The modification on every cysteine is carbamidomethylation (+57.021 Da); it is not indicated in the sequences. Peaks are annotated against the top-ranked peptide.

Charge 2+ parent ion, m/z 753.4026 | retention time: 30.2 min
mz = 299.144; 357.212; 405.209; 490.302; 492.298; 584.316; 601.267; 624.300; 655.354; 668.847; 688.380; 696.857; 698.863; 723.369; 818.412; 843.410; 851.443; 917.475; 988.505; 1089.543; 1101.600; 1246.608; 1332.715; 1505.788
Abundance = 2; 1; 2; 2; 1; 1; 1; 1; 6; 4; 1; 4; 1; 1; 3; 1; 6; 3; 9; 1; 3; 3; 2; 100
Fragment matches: 688.380 y6+; 851.443 y7+; 988.505 y8+; 1101.600 y9+; 696.857 y12++; 405.209 b4+; 655.354 b6+; 818.412 b7+; 917.475 b8+; 1246.608 b11+; 1505.788 p+
Leading candidate: LGAYLHYVAEELK (confident, 99%)
Mods: none
Precursor error: -1.3 ppm
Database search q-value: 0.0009
Protein match: Peptidase M20 dimerisation domain-containing protein (PDIGIT_LOCUS6745, A0A9W4XUT8)
Position in protein: 561-573
Observed mass: 1504.791 Da
Peptide ends: one end was not made by the enzyme

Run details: This sample is of Periconia digitata origin. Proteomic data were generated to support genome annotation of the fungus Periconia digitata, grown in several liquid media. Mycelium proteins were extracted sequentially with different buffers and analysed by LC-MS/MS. Sample conditions: strain: Y3 (CNCM I-4278); material: mycelium. The protein sample was treated with trypsin for digestion. Recorded on timsTOF Pro.